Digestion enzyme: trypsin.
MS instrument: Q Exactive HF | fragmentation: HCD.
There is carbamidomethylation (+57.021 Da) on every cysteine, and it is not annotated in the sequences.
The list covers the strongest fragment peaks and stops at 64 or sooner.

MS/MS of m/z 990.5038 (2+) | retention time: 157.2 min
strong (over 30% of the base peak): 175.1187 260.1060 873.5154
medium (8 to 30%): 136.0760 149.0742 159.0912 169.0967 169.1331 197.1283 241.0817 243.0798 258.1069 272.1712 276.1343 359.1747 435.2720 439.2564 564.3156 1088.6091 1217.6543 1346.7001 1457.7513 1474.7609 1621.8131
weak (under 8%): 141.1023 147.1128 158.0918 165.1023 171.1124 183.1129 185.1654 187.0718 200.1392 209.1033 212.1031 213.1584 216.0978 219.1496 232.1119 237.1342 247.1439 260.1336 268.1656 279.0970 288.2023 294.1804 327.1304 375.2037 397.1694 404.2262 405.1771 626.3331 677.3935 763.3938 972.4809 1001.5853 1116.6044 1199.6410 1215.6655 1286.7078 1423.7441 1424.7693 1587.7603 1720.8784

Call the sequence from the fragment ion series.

Precursor: m/z 990.5038; charge: 2+; neutral mass: 1978.993 Da.

y-ion ladder, read starting at the C-terminus, from H2O plus a proton (19.018):
y1 175.1187: +156.1009 = R
y2 288.2023: +113.0836 = L/I
y3 435.2720: +147.0697 = F
y4 564.3156: +129.0436 = E
y5 677.3935: +113.0779 = L/I
y7 873.5154: +196.1219 = a gap (could be P + V, in either order)
y8 1001.5853: +128.0699 = Q
y9 1088.6091: +87.0238 = S
y10 1217.6543: +129.0452 = E
y11 1346.7001: +129.0458 = E
y12 1474.7609: +128.0608 = Q
y13 1621.8131: +147.0522 = F
y14 1720.8784: +99.0653 = V
Subtracting the last y ion from MH+: 259.12 = a gap (could be K + M, in either order)

In the b series, reading runs from the N-terminus and begins at a proton (1.007):
b2 260.1060: +259.0987 = a gap (could be C(+57.02) + V, or M + Q, in either order)
b3 359.1747: +99.0687 = V

From these steps alone: (259.0987 Da)VFQEESQ(196.1219 Da)LEFLR. Each L may be isoleucine.

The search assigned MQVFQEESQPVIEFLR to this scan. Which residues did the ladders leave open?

The gap of 259.0987 is MQ, calculated 259.099.
The gap of 196.1219 is PV, calculated 196.121.
Total: 1978.982 Da calculated, 1978.993 Da from the precursor.

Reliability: confident, 99%
Peak annotations: 158.0918 -> y1-NH3, 169.1331 -> internal PV-CO, 175.1187 -> y1, 185.1654 -> internal VI-CO, 197.1283 -> internal PV, 213.1584 -> internal VI, 216.0978 -> internal SQ, 219.1496 -> internal VF-CO, 232.1119 -> a2, 243.0798 -> b2-NH3, 247.1439 -> internal VF, 258.1069 -> internal QE, 260.1060 -> b2, 276.1343 -> internal FQ, 288.2023 -> y2, 359.1747 -> b3, 375.2037 -> internal QVF, 405.1771 -> internal FQE, 435.2720 -> y3, 439.2564 -> internal PVIE, 564.3156 -> y4, 677.3935 -> y5, 873.5154 -> y7, 1001.5853 -> y8, 1088.6091 -> y9, 1199.6410 -> y10-H2O, 1217.6543 -> y10, 1346.7001 -> y11, 1457.7513 -> y12-NH3, 1474.7609 -> y12, 1621.8131 -> y13, 1720.8784 -> y14